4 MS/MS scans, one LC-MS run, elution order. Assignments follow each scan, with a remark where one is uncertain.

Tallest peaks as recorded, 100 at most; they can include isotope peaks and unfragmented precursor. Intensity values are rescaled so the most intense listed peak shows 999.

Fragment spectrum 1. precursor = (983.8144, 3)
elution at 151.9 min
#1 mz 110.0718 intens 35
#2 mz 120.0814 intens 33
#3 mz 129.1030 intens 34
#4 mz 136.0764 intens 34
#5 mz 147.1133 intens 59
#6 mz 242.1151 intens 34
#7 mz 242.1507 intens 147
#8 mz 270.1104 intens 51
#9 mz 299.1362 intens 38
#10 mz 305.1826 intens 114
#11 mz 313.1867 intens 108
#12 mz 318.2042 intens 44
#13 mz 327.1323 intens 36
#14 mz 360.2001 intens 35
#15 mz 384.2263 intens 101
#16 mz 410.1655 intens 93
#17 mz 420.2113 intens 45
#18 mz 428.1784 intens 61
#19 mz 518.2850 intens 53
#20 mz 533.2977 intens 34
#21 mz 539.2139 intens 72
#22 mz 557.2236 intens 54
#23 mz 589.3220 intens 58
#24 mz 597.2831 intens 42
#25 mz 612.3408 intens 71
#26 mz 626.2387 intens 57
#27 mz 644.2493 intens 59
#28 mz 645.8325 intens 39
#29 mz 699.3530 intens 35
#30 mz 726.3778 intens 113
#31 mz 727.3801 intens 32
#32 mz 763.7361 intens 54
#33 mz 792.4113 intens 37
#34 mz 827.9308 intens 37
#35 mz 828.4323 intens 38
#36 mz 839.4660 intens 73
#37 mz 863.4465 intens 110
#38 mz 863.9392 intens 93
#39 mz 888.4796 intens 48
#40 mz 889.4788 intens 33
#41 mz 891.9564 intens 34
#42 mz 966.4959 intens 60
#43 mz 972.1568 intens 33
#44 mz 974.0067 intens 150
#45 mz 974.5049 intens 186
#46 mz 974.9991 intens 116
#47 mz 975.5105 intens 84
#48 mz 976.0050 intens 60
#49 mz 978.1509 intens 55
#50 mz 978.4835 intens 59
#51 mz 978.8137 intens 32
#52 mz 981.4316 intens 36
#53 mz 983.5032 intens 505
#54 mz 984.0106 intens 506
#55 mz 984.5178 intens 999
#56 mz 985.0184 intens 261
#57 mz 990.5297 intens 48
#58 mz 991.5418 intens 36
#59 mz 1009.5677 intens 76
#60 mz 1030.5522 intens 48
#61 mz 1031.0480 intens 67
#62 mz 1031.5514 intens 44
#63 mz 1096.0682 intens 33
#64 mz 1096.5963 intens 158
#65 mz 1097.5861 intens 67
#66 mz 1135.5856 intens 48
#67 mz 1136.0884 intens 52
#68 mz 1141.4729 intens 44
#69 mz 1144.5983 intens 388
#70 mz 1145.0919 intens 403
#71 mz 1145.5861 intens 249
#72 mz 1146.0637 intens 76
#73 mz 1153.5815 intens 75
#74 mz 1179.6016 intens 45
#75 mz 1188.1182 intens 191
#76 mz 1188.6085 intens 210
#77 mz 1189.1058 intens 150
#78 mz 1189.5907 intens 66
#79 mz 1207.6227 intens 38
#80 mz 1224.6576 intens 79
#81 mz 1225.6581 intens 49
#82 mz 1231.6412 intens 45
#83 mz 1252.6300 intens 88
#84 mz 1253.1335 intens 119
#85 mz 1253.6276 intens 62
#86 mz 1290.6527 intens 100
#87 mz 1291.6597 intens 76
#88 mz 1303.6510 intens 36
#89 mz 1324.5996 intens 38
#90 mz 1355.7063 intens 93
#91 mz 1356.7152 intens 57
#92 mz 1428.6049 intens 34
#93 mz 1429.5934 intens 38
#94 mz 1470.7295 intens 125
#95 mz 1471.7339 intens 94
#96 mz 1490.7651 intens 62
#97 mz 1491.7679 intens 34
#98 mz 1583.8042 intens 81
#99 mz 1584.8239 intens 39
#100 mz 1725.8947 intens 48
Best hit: EGTGTESPMIGDK[Carbamidomethyl]VTVHYTGWLLDGTK (moderate)
Labelled peaks: 147.1133 is y1; 305.1826 is y3; 420.2113 is y4; 533.2977 is y5; 990.5297 is y9; 1153.5815 is y10; 1290.6527 is y11; 645.8325 is y11^2; 1490.7651 is y13; 974.0067 is y17^2; 1030.5522 is y18^2; 1096.0682 is y19^2; 1144.5983 is y20^2; 1188.1182 is y21^2; 1252.6300 is y22^2; 129.1030 is y1-18; 1135.5856 is y10-18; 1179.6016 is y21-17^2; 270.1104 is b3-18; 327.1323 is b4-18; 428.1784 is b5-18; 557.2236 is b6-18; 644.2493 is b7-18; 699.3530 is internal-PMIGDK[Carbamidomethyl]; 110.0718 is immonium H; 136.0764 is immonium Y; 974.5049 is y17^2 13C; 974.9991 is y17^2 13C2; 991.5418 is y9 13C; 1031.0480 is y18^2 13C; 1031.5514 is y18^2 13C2; 1145.0919 is y20^2 13C; 1145.5861 is y20^2 13C2; 1253.1335 is y22^2 13C; 1253.6276 is y22^2 13C2; 1291.6597 is y11 13C; 1491.7679 is y13 13C

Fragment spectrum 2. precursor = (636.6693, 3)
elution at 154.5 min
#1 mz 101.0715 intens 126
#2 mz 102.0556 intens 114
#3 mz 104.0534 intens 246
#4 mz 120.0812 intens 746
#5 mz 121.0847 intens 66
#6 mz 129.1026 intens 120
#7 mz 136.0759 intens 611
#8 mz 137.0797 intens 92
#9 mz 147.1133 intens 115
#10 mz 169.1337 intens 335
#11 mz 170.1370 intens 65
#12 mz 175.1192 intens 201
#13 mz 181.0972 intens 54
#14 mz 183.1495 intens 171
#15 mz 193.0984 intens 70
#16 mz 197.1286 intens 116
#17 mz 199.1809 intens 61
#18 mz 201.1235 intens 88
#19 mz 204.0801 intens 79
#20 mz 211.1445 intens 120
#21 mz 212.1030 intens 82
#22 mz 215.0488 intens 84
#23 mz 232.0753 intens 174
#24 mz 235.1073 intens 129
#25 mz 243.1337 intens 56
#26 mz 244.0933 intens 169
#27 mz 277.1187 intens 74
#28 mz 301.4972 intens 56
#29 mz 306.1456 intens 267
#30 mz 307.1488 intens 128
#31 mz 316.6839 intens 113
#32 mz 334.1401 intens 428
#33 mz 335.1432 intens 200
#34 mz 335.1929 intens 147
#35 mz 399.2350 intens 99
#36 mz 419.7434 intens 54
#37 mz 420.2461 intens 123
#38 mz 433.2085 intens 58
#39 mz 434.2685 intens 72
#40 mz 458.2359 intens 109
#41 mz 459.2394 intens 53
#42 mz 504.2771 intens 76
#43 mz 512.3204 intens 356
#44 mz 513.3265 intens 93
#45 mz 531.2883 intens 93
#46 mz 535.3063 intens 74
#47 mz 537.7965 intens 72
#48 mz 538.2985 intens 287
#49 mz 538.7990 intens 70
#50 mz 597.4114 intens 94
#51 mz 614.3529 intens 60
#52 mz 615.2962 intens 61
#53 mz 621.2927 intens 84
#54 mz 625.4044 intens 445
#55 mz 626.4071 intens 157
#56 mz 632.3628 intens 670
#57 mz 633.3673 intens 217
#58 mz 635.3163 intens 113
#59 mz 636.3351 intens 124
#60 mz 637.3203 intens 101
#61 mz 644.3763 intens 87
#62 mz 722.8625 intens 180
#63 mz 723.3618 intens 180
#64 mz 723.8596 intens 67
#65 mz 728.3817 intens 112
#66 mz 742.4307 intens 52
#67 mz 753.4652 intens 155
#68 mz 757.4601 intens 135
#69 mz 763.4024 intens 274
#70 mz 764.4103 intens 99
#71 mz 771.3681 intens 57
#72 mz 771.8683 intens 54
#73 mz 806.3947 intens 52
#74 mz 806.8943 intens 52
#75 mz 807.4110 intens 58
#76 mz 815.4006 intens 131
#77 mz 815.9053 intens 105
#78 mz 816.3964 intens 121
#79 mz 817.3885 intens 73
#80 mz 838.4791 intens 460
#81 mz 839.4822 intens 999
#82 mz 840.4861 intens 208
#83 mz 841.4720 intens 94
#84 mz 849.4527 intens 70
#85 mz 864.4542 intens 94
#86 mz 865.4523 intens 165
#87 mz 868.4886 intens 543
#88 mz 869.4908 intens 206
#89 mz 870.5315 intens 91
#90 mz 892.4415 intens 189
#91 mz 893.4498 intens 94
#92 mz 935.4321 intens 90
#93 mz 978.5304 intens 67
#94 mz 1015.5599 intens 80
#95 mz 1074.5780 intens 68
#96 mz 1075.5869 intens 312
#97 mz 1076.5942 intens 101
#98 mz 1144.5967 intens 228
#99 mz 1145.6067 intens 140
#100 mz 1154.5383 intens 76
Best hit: RIELIQDFEMPTVSTK isolated at M+1 (very strong)
Chemical formula: C84H139N21O27S | Calculated monoisotopic mass: 1905.9870 Da | Backbone bonds with an ion: 12 of 15 | Protein's organism: Gallus gallus
Labelled peaks: 147.1133 is y1; 335.1929 is y3; 434.2685 is y4; 535.3063 is y5; 632.3628 is y6; 316.6839 is y6^2; 763.4024 is y7; 892.4415 is y8; 1154.5383 is y10; 399.2350 is b3; 512.3204 is b4; 625.4044 is b5; 753.4652 is b6; 868.4886 is b7; 1015.5599 is b8; 1144.5967 is b9; 129.1026 is y1-18; 614.3529 is y6-18; 597.4114 is a5; 636.3351 is parent^3; 101.0715 is immonium Q; 102.0556 is immonium E; 104.0534 is immonium M; 120.0812 is immonium F; 121.0847 is immonium F 13C; 513.3265 is b4 13C; 626.4071 is b5 13C; 633.3673 is y6 13C; 764.4103 is y7 13C; 869.4908 is b7 13C; 893.4498 is y8 13C; 1145.6067 is b9 13C

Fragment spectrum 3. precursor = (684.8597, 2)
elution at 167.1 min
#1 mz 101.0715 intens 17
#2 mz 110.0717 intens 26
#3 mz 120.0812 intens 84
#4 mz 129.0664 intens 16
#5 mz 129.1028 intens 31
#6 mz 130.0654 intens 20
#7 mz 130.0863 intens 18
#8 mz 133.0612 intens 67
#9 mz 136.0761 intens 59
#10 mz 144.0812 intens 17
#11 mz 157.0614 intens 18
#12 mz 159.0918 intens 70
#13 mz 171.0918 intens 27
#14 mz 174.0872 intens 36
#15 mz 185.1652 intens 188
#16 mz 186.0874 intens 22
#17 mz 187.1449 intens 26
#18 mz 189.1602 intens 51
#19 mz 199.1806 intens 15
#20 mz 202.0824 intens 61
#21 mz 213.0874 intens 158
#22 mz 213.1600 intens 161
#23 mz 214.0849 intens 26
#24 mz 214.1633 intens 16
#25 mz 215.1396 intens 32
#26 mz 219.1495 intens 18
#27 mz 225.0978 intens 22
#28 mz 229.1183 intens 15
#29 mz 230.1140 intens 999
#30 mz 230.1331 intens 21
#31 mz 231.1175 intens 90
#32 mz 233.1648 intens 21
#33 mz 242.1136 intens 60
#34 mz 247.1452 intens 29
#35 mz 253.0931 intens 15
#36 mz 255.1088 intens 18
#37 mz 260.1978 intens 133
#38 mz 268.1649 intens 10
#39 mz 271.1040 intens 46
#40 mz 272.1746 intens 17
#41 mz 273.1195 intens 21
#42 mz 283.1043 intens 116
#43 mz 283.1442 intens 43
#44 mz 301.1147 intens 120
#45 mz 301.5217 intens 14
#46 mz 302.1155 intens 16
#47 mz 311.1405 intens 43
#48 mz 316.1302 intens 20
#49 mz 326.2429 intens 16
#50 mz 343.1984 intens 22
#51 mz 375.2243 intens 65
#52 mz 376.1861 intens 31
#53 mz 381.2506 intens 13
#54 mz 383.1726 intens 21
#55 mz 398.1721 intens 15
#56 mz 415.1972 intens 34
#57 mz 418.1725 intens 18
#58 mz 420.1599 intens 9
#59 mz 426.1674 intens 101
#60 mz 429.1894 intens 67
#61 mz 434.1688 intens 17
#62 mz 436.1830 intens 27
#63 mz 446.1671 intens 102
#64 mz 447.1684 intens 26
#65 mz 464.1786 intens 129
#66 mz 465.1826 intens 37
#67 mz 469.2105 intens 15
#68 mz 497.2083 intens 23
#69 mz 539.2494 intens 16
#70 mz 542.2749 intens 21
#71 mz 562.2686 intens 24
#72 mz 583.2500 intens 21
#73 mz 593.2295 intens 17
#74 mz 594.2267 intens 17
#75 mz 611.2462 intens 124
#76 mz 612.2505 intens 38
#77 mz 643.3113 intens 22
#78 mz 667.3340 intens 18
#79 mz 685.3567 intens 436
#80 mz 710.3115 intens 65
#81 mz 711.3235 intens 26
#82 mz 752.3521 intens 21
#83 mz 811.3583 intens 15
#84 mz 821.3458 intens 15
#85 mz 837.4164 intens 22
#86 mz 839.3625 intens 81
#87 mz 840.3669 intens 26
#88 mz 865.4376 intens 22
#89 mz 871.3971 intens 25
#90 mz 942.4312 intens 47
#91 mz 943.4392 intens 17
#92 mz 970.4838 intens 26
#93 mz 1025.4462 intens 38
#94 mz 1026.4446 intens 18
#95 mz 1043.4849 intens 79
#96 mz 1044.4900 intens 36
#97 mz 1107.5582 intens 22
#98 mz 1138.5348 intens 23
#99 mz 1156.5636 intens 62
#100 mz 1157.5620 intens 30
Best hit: VIITADDVLHSW (moderate)
Labelled peaks: 429.1894 is y3; 542.2749 is y4; 871.3971 is y7; 942.4312 is y8; 1043.4849 is y9; 1156.5636 is y10; 213.1600 is b2; 326.2429 is b3; 185.1652 is a2; 110.0717 is immonium H; 159.0918 is immonium W; 214.1633 is b2 13C; 943.4392 is y8 13C; 1044.4900 is y9 13C; 1157.5620 is y10 13C

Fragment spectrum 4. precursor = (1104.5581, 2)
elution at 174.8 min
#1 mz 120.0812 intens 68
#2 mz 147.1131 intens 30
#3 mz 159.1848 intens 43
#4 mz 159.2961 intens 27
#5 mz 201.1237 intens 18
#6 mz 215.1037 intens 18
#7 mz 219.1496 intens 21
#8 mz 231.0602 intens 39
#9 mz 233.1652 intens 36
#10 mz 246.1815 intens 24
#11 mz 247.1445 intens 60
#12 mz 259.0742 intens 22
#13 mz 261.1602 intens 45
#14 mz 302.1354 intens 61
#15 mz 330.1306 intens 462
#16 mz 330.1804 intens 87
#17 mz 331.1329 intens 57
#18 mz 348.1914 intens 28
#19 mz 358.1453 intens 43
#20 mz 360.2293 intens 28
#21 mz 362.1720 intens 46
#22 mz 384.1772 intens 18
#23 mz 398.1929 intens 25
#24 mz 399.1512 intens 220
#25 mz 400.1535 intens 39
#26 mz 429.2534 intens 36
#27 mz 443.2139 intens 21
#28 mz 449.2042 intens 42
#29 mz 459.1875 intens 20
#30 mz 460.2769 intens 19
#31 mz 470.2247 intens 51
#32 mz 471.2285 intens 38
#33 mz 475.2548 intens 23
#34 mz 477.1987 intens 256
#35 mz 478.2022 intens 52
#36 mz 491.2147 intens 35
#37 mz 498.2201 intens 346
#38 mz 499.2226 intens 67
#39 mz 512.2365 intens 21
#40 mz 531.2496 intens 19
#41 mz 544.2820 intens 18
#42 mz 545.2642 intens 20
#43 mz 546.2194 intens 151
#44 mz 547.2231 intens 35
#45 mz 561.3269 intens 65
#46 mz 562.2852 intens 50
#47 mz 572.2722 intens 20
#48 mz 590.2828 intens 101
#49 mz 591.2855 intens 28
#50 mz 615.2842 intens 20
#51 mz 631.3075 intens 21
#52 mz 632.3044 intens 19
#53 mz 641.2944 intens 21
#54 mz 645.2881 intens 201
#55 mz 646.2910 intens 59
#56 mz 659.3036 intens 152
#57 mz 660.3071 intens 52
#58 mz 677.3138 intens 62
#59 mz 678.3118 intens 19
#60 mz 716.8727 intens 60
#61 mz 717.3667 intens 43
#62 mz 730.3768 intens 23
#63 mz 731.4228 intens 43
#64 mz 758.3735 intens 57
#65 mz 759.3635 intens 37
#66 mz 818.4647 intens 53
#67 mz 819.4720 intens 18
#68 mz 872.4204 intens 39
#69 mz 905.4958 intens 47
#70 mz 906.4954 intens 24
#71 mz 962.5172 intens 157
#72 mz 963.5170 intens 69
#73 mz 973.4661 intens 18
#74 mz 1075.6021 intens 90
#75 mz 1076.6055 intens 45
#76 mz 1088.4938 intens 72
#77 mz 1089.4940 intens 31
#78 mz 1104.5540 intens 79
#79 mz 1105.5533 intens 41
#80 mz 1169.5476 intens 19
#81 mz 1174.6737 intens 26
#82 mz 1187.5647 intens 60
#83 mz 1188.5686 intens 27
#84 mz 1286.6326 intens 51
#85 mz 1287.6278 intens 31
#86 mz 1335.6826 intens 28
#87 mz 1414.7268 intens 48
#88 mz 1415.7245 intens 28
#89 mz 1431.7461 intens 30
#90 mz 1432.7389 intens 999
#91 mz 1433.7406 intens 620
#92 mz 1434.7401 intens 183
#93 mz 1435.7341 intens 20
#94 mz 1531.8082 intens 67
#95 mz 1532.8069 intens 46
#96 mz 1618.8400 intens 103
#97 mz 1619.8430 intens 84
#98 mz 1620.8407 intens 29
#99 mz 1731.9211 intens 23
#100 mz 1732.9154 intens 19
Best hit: DDVFLSVPC[Carbamidomethyl]VLGSSGITDVVK isolated at M+1 (strong)
Chemical formula: C97H159N23O33S | Calculated monoisotopic mass: 2206.1191 Da | Backbone bonds with an ion: 15 of 20 | Protein's organism: Gallus gallus
Labelled peaks: 147.1131 is y1; 246.1815 is y2; 460.2769 is y4; 561.3269 is y5; 818.4647 is y8; 905.4958 is y9; 962.5172 is y10; 1075.6021 is y11; 1174.6737 is y12; 1431.7461 is y14; 231.0602 is b2; 330.1306 is b3; 477.1987 is b4; 590.2828 is b5; 677.3138 is b6; 1414.7268 is y14-17; 459.1875 is b4-18; 572.2722 is b5-18; 659.3036 is b6-18; 758.3735 is b7-18; 302.1354 is a3; 449.2042 is a4; 562.2852 is a5; 330.1804 is internal-FLS-18; 348.1914 is internal-FLS; 360.2293 is internal-VFL; 362.1720 is internal-DVF; 475.2548 is internal-DVFL; 120.0812 is immonium F; 331.1329 is b3 13C; 478.2022 is b4 13C; 591.2855 is b5 13C; 660.3071 is b6-18 13C; 678.3118 is b6 13C; 819.4720 is y8 13C; 906.4954 is y9 13C; 963.5170 is y10 13C; 1076.6055 is y11 13C; 1415.7245 is y14-17 13C; 1432.7389 is y14 13C; 1433.7406 is y14 13C2; 1434.7401 is y14 13C3

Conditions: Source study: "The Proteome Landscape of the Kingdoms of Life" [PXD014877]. Sample conditions: organism: Gallus gallus; fraction: high-pH fraction 7. The sample was digested using trypsin. MS2 spectra: HCD, acquired on Q Exactive.